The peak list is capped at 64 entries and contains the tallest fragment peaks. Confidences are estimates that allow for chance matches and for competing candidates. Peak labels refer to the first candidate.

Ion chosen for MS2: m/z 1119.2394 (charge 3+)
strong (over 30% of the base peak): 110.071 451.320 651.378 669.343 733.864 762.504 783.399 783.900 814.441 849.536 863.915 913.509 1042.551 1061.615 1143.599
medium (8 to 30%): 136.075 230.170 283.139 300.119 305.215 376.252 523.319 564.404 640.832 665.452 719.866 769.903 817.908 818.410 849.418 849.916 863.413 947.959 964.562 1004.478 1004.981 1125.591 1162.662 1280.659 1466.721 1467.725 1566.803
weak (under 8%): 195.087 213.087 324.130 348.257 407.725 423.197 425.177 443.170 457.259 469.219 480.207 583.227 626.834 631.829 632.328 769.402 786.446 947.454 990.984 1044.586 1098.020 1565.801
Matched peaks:
* 1061.615 = y7+
* 451.320 = y1+
* 733.864 = b10++
* 762.504 = y4+
* 849.536 = y5+
* 110.071 = imm H
* 814.441 = b4+
* 863.915 = b12++ 13C
* 1042.551 = b6+
* 1143.599 = b7+
* 913.509 = b5+
* 783.900 = b11++ 13C
* 651.378 = b3+
* 783.399 = b11++
* 669.343 = b9++
* 564.404 = y2+
* 376.252 = b1+
* 863.413 = b12++
* 1004.981 = b15++ 13C
* 1162.662 = y8+
* 283.139 = int PAN
* 523.319 = b2+
* 1467.725 = b10+ 13C
* 1466.721 = b10+
* 1004.478 = b15++
* 1125.591 = b7-H2O+
* 640.832 = b8++
* 947.959 = b14++ 13C
* 305.215 = whole tag
* 964.562 = y6+
* 665.452 = y3+
* 1566.803 = b11+ 13C
* 300.119 = int PDS
* 136.075 = imm Y
* 1280.659 = b8+
* 786.446 = a4+
* 1565.801 = b11+
* 947.454 = b14++
* 1044.586 = y7-NH3+
* 324.130 = int HGE
* 423.197 = int HGEV
* 443.170 = int C(cam)PAN
* 348.257 = a1+
* 213.087 = int PD
* 195.087 = int HG
* 632.328 = b8-H2O++ 13C
* 469.219 = int PANW
* 425.177 = int ETHG
* 631.829 = b8-H2O++
Plausible peptides: {"(tmtpro)-AFQYVETHGEVC(cam)PANWTPDSPTIK(tmtpro)": 0.99}
PTMs: a TMTpro tag on the N-terminus, carbamidomethylation on C12 and a TMTpro tag on K24; Mass error: +3.7 ppm; Intensity explained: 88%; Bonds covered: 22 of 23; Protein: Thioredoxin-dependent peroxide reductase, mitochondrial (PRDX3, P30048); Location: 218-241; Taxon: Homo sapiens; Observed mass: 3354.696 Da; Order not fixed by the main ion series: P13-A14

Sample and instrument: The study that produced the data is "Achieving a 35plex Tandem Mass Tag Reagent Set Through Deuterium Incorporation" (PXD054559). Source organism: Homo sapiens. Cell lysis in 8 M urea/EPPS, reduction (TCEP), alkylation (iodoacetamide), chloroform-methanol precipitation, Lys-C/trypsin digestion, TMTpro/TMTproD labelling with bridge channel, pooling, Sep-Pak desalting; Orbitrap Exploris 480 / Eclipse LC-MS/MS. The sample: material: cells. The enzyme used for digestion was trypsin. Dissociation method: HCD.